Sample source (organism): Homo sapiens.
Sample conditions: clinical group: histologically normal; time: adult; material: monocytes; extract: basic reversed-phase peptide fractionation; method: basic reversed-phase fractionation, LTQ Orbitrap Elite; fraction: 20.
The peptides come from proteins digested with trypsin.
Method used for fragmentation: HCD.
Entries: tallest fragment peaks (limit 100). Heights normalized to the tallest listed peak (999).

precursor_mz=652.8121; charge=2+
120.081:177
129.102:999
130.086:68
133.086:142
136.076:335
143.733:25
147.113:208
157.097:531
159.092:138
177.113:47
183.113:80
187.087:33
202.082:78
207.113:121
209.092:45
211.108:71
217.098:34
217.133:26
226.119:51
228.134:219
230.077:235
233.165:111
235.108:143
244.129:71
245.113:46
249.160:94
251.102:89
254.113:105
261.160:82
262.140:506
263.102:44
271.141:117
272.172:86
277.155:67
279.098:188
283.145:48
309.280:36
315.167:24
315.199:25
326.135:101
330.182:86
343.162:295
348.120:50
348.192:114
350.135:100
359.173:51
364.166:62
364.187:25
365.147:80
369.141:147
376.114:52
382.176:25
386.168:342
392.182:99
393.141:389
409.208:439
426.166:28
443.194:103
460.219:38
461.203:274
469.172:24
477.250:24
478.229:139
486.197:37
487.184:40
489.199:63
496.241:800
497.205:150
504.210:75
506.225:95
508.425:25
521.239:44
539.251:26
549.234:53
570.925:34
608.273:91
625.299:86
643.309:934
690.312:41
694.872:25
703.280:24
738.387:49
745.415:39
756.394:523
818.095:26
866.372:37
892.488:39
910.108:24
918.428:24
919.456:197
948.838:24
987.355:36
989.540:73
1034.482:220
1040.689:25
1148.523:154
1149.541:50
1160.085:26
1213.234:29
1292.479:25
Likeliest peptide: [Carbamyl]-LNDYIFSFDK [0.99]
Modifications: carbamylation on the N-terminus; Elemental formula: C61H85N13O19; Monoisotopic mass: 1303.6085 Da; Precursor mass error: +0.9 ppm; Cleavages seen: 9 of 9; Protein: Arginine--tRNA ligase, cytoplasmic (RARS1, P54136); Position in protein: 513-522; Protein's organism: Homo sapiens
Explained peaks:
a1: 129.102
y5: 643.309
y4: 496.241
b1: 157.097
y6: 756.394
y2: 262.140
y3: 409.208
int NDY: 393.141
b3: 386.168
imm Y: 136.076
int ND: 230.077
y8: 1034.482
y1: 147.113
y7: 919.456
int DY: 279.098
imm F: 120.081
y9: 1148.523
int FSFD: 497.205
b3-NH3: 369.141
int FS: 235.108
y4-H2O: 478.229
int FS-CO: 207.113
b2: 271.141
int IFS: 348.192
int IF-CO: 233.165
b2-NH3: 254.113
int SFD: 350.135
y3-NH3: 392.182
int NDYI: 506.225
int YI-CO: 249.160
int DY-CO: 251.102
int IFS-H2O: 330.182
y5-H2O: 625.299
int IF: 261.160
int ND-CO: 202.082
y2-H2O: 244.129
y1-NH3: 130.086
int YI: 277.155
int FSF-H2O: 364.166
b4: 549.234
y6-H2O: 738.387
y2-NH3: 245.113
int FD: 263.102
a4: 521.239
int FS-H2O: 217.098
int DYIF: 539.251
int FSF: 382.176